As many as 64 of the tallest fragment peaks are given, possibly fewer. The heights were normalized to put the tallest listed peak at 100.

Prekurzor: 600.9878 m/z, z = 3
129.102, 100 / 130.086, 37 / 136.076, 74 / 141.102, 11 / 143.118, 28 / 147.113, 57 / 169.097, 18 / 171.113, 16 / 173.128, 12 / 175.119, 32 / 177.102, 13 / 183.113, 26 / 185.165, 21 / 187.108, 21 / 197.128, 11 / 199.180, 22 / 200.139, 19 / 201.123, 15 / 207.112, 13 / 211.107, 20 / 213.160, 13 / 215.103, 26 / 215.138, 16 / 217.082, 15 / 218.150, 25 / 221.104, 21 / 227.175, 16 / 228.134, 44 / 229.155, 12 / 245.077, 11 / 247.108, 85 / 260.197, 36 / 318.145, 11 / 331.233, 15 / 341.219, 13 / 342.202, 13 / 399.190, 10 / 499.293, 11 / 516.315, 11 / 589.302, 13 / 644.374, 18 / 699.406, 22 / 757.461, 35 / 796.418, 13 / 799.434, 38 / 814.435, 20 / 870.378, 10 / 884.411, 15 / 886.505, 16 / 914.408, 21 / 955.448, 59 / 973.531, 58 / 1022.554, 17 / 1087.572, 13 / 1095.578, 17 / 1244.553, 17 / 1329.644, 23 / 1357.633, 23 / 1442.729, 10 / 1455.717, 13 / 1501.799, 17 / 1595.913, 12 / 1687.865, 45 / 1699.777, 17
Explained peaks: {"y1": 147.113, "y2": 218.150, "y3": 331.233, "b1": 171.113, "b2": 228.134, "b10": 1244.553, "b11": 1357.633, "y1-H2O": 129.102, "y1-NH3": 130.086, "y2-NH3": 201.123, "a1": 143.118, "a2": 200.139, "a11": 1329.644, "internal-NII": 341.219, "imm. Y": 136.076}
Plausible peptides:
1) [Carbamidomethyl]-LGETYKDHENIIIAK (70%)
Neutral mass: 1799.942 Da

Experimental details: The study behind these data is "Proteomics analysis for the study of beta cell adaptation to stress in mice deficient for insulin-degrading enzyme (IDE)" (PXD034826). The sample originates from Mus musculus. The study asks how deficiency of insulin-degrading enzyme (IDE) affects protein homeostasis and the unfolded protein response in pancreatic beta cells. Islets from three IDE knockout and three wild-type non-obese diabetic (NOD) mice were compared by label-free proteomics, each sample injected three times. Sample conditions: strain: NOD; material: pancreatic islets. Proteins were digested with trypsin. Measurements were performed with timsTOF as the instrument. Charge deconvolution was applied to those fragments whose charge was readable.